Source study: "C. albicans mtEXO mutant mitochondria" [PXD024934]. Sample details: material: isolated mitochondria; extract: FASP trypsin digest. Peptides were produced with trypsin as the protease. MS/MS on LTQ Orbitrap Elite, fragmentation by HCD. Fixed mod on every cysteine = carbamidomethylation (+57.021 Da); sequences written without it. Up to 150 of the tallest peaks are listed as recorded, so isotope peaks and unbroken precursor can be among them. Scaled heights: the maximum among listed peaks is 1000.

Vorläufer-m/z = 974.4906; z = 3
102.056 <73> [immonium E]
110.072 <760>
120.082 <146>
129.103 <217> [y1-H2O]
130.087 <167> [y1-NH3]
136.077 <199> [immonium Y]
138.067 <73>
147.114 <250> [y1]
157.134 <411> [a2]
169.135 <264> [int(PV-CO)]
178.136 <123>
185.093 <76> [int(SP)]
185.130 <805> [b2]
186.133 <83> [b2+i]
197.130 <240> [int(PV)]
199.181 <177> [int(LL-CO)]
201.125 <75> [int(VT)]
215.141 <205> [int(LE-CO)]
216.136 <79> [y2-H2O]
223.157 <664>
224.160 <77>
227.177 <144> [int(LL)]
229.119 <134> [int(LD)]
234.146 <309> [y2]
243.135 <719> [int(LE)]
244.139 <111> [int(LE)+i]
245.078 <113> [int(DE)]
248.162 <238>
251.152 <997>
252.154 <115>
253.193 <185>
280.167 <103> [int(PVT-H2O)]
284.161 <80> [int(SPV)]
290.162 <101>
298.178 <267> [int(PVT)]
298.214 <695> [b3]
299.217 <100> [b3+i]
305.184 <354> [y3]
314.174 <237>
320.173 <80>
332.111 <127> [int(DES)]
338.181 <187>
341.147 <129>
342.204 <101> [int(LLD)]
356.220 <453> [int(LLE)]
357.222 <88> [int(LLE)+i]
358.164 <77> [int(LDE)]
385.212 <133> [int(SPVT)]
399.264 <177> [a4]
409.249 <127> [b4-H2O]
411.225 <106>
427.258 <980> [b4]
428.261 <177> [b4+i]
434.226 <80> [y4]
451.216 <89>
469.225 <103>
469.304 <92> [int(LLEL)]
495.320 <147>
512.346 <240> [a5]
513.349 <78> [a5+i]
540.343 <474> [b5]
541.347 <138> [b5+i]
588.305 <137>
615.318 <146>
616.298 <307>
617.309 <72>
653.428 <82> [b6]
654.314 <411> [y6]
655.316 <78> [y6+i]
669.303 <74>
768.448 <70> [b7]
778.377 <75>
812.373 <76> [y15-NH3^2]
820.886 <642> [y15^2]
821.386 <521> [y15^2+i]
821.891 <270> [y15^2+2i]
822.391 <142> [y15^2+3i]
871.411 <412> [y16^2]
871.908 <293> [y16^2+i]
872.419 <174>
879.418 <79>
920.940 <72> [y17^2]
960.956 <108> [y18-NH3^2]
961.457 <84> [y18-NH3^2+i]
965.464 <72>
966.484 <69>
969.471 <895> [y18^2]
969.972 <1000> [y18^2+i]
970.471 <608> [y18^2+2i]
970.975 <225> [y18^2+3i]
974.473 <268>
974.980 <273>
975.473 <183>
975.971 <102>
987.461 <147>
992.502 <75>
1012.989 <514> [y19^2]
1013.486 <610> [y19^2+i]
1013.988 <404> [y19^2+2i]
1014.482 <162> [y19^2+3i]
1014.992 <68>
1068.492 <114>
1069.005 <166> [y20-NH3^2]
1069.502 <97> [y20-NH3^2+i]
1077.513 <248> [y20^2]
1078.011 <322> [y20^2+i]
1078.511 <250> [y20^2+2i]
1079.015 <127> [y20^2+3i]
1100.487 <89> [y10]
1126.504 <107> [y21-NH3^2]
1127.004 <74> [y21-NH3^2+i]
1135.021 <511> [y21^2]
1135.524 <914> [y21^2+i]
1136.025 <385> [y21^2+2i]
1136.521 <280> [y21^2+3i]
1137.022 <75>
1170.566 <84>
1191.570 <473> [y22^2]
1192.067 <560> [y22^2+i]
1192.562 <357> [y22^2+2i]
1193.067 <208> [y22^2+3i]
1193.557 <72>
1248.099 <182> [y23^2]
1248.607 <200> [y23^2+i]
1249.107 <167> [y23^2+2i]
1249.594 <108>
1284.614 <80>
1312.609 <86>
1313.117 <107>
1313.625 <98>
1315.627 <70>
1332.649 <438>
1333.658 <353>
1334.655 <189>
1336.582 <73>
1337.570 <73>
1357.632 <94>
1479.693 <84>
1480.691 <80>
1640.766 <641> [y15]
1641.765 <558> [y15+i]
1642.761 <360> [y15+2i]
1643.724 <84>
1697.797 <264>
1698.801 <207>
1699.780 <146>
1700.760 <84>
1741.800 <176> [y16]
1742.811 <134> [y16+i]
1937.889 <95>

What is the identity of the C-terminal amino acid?
K = lysine.

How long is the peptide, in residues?
Residues: 27.

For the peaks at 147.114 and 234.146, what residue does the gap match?
It works out to 87.032, which fits serine (S) (residue mass 87.032).

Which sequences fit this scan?
ALLELLDESPVTPGETRPAYDGYEASK (almost certain, 99%)

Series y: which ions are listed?
y1, y2, y3, y4, y6, y10, y15, y16, y17, y18, y19, y20, y21, y22 and y23.

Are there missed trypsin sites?
No site was missed.